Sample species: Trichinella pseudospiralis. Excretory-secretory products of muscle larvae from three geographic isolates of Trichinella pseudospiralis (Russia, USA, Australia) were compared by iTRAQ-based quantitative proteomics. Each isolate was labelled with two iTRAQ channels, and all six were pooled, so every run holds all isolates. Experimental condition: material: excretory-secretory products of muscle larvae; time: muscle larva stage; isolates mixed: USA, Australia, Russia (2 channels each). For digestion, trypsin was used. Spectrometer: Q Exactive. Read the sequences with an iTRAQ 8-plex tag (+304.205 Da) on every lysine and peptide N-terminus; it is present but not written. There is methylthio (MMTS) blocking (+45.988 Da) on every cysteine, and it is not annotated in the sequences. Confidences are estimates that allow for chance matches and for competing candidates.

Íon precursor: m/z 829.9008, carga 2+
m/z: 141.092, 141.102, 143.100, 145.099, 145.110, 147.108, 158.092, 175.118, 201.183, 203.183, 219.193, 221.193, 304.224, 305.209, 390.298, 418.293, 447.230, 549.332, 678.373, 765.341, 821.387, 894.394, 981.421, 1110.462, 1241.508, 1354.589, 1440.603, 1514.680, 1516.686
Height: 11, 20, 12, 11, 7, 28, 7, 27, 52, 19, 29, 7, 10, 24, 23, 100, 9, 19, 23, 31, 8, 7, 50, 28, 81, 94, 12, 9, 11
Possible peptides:
* LMESEGSSSGNTR | very high
Elemental formula: C58[13C]7H111N20[15N]O27S
Calculated monoisotopic mass: 1657.7884 Da
Precursor error: -0.8 ppm
Matched intensity: 57%
Bond coverage: 7 of 12
Observed mass: 1657.787 Da
Order taken from the database: G6-S9, G10-T12
Annotated peaks: 418.293 -> b1; 1241.508 -> y12; 981.421 -> y10; 765.341 -> y8; 1110.462 -> y11; 175.118 -> y1; 305.209 -> tag ion; 390.298 -> a1; 678.373 -> b3; 549.332 -> b2; 447.230 -> y4; 821.387 -> p-17(2+); 894.394 -> y9; 158.092 -> y1-17